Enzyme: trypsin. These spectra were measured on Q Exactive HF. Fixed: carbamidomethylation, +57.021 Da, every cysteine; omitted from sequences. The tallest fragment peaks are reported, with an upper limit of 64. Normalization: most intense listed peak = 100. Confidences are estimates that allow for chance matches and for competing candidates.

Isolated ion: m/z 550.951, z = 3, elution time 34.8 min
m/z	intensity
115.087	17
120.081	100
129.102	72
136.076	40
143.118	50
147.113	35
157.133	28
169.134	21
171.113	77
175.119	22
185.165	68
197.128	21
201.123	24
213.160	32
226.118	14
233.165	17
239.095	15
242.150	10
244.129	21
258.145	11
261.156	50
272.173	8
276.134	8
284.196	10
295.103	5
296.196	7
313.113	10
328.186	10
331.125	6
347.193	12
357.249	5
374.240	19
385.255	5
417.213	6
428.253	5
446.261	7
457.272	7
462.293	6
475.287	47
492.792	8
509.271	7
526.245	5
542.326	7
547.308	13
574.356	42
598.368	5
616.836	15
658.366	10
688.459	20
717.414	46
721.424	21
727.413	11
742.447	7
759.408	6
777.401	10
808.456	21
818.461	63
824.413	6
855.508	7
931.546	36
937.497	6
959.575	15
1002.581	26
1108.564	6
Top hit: LVDSQGNESFVTINK - very high
Modified residues: none | Calculated monoisotopic mass: 1649.8261 Da | Share of listed intensity explained: 43% | Measured neutral mass: 1649.831 Da
Annotation: 120.08 [imm. F]; 129.10 [y1-H2O]; 147.11 [y1]; 185.17 [a2]; 213.16 [b2]; 244.13 [y2-NH3]; 261.16 [y2]; 313.11 [int. DSQ-H2O]; 328.19 [b3]; 331.13 [int. DSQ]; 374.24 [y3]; 428.25 [int. VTIN]; 457.27 [y4-H2O]; 475.29 [y4]; 526.25 [b5-NH3]; 574.36 [y5]; 721.42 [y6]; 808.46 [y7]; 937.50 [y8]; 1108.56 [y10]